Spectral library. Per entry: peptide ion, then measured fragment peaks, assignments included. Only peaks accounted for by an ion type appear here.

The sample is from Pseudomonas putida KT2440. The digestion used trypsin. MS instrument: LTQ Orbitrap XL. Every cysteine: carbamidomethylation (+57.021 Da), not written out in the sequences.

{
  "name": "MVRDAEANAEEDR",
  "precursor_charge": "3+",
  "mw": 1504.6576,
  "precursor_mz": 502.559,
  "mz": [175.118, 203.121, 290.145, 419.188, 548.228, 619.264, 702.322, 773.355, 887.406],
  "intensity": [10000, 846, 1545, 5350, 5223, 4106, 7171, 1971, 807],
  "label": ["y1", "a2", "y2", "y3", "y4", "y5", "b6", "b7", "b8"]
}
Probability correct: 99%